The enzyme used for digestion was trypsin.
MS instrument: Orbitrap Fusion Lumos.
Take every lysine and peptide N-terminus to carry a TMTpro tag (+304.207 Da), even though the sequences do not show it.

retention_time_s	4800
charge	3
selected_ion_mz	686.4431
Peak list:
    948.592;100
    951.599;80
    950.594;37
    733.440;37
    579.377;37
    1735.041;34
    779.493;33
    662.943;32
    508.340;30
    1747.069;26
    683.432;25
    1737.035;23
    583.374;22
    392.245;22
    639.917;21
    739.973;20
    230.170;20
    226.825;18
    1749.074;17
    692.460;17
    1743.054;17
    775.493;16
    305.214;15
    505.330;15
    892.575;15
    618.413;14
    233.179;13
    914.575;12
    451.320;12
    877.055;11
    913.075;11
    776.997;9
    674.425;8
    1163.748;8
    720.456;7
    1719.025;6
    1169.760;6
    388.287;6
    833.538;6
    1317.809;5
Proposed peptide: SIIDKLSLAGK
Estimated confidence: 0.99
PTMs: only the fixed ones | Intensity explained: 48% | Bond coverage: 10 of 10 | Order taken from the database: none
Matched peaks: 305.214 is cleaved tag, 392.245 is b1, 451.320 is y1, 505.330 is b2, 508.340 is y2, 579.377 is y3, 583.374 is b5++, 618.413 is b3, 639.917 is b6++, 662.943 is y7++, 674.425 is b7-H2O++, 683.432 is b7++, 692.460 is y4, 720.456 is y8++, 733.440 is b4, 739.973 is b8++, 775.493 is b9++, 776.997 is y9++, 779.493 is y5, 833.538 is y10++, 892.575 is y6